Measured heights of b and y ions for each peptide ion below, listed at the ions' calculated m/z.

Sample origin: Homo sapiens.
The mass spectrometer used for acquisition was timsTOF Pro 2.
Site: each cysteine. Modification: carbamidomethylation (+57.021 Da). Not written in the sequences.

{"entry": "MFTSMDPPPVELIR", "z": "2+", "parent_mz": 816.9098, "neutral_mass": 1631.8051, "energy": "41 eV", "msms": {"920.56": [100, "y8"], "467.20": [81, "b4"], "713.26": [80, "b6"], "279.12": [74, "b2"], "823.50": [55, "y7"], "1253.66": [43, "y11"], "1035.58": [42, "y9"], "1166.62": [34, "y10"]}}

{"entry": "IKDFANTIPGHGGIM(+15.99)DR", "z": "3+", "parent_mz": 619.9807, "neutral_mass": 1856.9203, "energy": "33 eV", "msms": {"429.70": [100, "y8++"], "808.88": [98, "y15++"], "955.44": [91, "y9"], "642.31": [90, "y12++"], "872.93": [81, "y16++"], "478.22": [74, "y9++"], "677.83": [70, "y13++"], "790.41": [70, "b7"], "1354.65": [68, "y13"], "664.31": [67, "y6"], "597.82": [63, "b11++"], "858.39": [62, "y8"], "751.36": [59, "y14++"], "585.29": [57, "y11++"], "357.21": [52, "b3"], "437.18": [50, "y3"], "1068.53": [43, "y10"], "529.29": [35, "b10++"], "801.37": [35, "y7"], "575.32": [34, "b5"], "1283.62": [34, "y12"], "689.36": [33, "b6"], "903.49": [23, "b8"], "1169.57": [10, "y11"], "607.29": [8, "y5"]}}

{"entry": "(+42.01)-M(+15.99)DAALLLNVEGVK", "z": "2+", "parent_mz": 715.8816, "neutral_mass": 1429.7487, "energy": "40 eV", "msms": {"190.05": [100, "b1"], "673.32": [72, "b6"], "758.44": [69, "y7"], "560.24": [62, "b5"], "984.61": [59, "y9"], "1055.65": [58, "y10"], "376.12": [56, "b3"], "531.31": [51, "y5"], "871.52": [51, "y8"], "447.15": [49, "b4"], "999.52": [49, "b9"], "303.20": [48, "y3"], "432.25": [47, "y4"], "305.08": [46, "b2"], "645.36": [38, "y6"], "786.41": [30, "b7"], "1241.71": [21, "y12"]}}

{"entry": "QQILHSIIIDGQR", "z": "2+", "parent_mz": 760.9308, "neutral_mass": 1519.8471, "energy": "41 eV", "msms": {"360.20": [100, "y3"], "588.31": [99, "y5"], "370.21": [93, "b3"], "1038.57": [86, "y9"], "620.35": [70, "b5"], "901.51": [69, "y8"], "933.55": [69, "b8"], "701.39": [67, "y6"], "707.38": [41, "b6"], "814.48": [29, "y7"]}}

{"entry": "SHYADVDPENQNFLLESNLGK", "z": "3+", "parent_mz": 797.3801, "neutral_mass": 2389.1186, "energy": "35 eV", "msms": {"759.32": [100, "b13++"], "431.26": [72, "y4"], "443.19": [67, "b8++"], "647.34": [65, "y6"], "507.71": [63, "b9++"], "564.73": [62, "b10++"], "685.78": [53, "b12++"], "628.76": [48, "b11++"], "788.32": [45, "b7"], "688.86": [41, "y12++"], "815.86": [41, "b14++"], "873.50": [38, "y8"], "801.91": [36, "y14++"], "1014.42": [36, "b9"], "574.23": [36, "b5"], "518.29": [33, "y5"], "1128.46": [31, "b10"], "673.29": [30, "b6"], "459.20": [29, "b4"], "1376.72": [28, "y12"], "885.37": [28, "b8"], "1370.56": [24, "b12"], "760.42": [23, "y7"], "225.10": [22, "b2"], "1134.62": [19, "y10"], "1020.57": [16, "y9"]}}